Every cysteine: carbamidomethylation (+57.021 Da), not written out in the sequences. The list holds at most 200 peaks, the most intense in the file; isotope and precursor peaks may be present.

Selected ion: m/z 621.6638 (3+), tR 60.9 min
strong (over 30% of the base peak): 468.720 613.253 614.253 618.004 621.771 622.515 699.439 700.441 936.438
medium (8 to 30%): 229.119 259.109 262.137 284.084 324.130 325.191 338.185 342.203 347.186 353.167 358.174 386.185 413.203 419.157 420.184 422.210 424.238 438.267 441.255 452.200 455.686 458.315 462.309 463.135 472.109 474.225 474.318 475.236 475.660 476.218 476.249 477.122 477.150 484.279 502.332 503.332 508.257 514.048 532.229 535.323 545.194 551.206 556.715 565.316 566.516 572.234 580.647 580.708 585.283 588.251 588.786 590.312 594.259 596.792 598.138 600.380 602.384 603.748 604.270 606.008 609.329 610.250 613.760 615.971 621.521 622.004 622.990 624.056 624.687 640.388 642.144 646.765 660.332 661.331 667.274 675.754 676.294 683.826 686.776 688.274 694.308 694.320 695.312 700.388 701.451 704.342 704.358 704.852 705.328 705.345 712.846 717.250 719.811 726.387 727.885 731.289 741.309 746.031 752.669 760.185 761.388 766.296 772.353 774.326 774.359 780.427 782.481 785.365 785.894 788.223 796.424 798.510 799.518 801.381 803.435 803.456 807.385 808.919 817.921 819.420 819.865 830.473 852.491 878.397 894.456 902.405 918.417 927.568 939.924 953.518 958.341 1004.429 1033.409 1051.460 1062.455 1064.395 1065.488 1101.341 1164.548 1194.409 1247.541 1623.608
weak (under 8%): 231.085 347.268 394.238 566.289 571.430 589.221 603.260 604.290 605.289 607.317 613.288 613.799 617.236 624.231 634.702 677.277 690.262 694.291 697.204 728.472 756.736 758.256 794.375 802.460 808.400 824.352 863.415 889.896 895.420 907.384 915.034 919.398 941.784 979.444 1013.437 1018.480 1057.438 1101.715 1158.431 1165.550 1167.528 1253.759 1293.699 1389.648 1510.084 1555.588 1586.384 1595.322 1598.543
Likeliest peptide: TKEN[Deamidated]GYLEEVPQLTIK (tentative, 50%)
Fragment ions:
- b8^2, 468.720
- b4, 474.225
- y5, 602.384
- b6-18, 676.294
- b6-17, 677.277
- b6, 694.308
- y6, 699.439
- y6 iso1, 700.441
- y7, 798.510
- y7 iso1, 799.518
- b7, 807.385
- y14-18^2, 808.400
- y14-17^2, 808.919
- b8-18, 918.417
- b8-17, 919.398
- y8, 927.568
- b8, 936.438
- b9, 1065.488
- b10, 1164.548
- b10 iso1, 1165.550
- b12, 1389.648

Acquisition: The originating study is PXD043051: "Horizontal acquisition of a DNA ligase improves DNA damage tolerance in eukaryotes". Derived from Adineta vaga. Proteins were cut into peptides with trypsin. The instrument was timsTOF Pro.